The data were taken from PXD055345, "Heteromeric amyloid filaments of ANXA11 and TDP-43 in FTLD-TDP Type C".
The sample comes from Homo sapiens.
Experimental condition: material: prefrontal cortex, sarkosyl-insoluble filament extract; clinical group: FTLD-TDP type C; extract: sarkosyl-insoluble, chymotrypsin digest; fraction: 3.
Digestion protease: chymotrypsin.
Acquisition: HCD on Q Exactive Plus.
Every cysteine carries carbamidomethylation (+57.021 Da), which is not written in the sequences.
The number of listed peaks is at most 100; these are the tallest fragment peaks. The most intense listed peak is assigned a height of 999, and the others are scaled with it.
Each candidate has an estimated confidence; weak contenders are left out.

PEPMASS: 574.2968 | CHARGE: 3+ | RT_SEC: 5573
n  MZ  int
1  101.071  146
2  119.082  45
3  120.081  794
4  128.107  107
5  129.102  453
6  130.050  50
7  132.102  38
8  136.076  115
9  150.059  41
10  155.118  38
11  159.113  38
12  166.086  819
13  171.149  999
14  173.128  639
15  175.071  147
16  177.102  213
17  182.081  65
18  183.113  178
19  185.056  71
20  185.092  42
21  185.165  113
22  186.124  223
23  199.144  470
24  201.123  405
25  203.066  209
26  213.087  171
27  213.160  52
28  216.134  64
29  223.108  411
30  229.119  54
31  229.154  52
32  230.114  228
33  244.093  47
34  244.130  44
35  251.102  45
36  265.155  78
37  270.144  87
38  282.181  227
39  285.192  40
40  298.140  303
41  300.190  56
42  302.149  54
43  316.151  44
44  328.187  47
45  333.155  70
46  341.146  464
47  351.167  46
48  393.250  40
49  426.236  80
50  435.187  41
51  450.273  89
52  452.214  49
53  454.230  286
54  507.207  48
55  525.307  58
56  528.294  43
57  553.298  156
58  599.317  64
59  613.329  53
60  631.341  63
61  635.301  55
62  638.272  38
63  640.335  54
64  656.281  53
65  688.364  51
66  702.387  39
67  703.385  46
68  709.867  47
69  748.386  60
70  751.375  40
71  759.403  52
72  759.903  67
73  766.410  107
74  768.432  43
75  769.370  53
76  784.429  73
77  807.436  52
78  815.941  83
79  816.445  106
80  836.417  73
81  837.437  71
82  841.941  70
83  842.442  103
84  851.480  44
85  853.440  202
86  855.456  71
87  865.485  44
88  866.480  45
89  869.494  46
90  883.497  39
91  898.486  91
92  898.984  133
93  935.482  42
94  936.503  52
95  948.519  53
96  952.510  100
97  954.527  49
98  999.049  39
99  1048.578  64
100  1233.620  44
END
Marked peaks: y1 +F = 166.086, y2 +G = 223.108, y3 +Q = 351.167, y4 +T = 452.214, y7 +KSV = 766.410, y8 +S = 853.440, y9 +V = 952.510, b2 +DS = 203.066, b3 +L = 316.151, b7 = 769.370, y3-H2O = 333.155, y4-NH3 = 435.187, y8-NH3 = 836.417, y9-NH3 = 935.482, b2-H2O = 185.056, b3-H2O = 298.140, b6-H2O = 638.272, a2 = 175.071, int(LVS-H2O) = 282.181, int(LVS) = 300.190, int(PDQ) = 341.146, int(LPDQ) = 454.230, int(PDQLV) = 553.298, Imm-Q = 101.071, Imm-F = 120.081
Proposed peptide: DSLPDQLVSKSVTQGF, 99%
Mods: none
Chemical formula: C75H121N19O27
Calculated monoisotopic mass: 1719.8679 Da
Precursor error: +0.4 ppm
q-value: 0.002
Protein match: Septin-8 (SEPTIN8, Q92599)
Location: 28-43
Neutral mass: 1719.869 Da
Stretches of unproven order: D1-S2, P4-L7, K10-V12